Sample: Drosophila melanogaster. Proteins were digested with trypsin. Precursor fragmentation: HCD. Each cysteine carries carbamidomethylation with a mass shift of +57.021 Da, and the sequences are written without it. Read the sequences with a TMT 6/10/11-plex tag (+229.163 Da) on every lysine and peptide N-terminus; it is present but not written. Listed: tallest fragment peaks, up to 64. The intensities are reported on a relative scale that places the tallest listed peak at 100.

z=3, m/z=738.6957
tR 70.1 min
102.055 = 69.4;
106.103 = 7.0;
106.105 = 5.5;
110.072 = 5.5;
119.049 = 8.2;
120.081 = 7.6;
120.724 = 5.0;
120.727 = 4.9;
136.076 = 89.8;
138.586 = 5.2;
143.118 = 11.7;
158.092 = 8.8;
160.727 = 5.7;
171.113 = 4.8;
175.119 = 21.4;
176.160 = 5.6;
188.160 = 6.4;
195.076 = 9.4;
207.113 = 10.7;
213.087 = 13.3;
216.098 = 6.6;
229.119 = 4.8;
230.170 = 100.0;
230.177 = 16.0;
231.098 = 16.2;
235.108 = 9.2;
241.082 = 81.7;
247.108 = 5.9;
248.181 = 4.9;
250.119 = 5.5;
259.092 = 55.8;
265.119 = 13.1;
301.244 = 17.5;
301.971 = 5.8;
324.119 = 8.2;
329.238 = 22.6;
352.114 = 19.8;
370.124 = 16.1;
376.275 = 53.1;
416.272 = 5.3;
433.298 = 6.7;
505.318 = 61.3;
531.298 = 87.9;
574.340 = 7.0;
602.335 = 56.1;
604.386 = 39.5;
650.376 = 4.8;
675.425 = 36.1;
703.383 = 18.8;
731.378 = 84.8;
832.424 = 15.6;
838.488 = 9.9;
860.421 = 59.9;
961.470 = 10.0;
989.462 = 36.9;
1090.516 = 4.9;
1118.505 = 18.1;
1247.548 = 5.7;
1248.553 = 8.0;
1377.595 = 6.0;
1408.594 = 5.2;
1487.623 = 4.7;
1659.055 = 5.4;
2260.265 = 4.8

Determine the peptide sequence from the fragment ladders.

Since the precursor at m/z 738.6957 has charge 3+, its neutral mass is 2213.065 Da.

y fragments, read from the C-terminus, starting with one water and one proton (19.018):
y1 376.275: +357.257 = K(+229.16)
y2 505.318: +129.043 = E
y3 604.386: +99.068 = V
y4 675.425: +71.039 = A
y5 838.488: +163.063 = Y
Remaining mass between the last y ion and MH+: 1375.58 = a stretch of undetermined residues

b ladder, starting at 1.007 for a proton, read from the N-terminus:
b1 329.238: +328.231 = V with the terminal +229.16
b2 416.272: +87.034 = S
b3 531.298: +115.026 = D
b4 602.335: +71.037 = A
b5 731.378: +129.043 = E
b6 860.421: +129.043 = E
b7 989.462: +129.041 = E
b8 1118.505: +129.043 = E
b9 1247.548: +129.043 = E

b 1247.548 plus y 838.488 differs from the neutral mass plus two protons by 129.04 = E

The match is the peptide VSDAEEEEEEYAVEK. Its calculated mass is 2213.063 Da.

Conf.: 0.99
Peak labels: 230.170 is cleaved tag, 136.076 is imm(Y), 531.298 is b3, 731.378 is b5, 241.082 is internal-EE-H2O, 102.055 is imm(E), 505.318 is y2, 860.421 is b6, 602.335 is b4, 259.092 is internal-EE, 376.275 is y1, 604.386 is y3, 989.462 is b7, 675.425 is y4, 329.238 is b1, 703.383 is a5, 1118.505 is b8, 301.244 is a1, 231.098 is internal-EE-CO, 832.424 is a6, 143.118 is internal-AV-CO, 207.113 is internal-YA-CO, 961.470 is a7, 838.488 is y5, 235.108 is internal-YA, 1248.553 is b9 M+1, 574.340 is a4, 1247.548 is b9, 416.272 is b2, 1090.516 is a8, 171.113 is internal-AV, 229.119 is internal-VE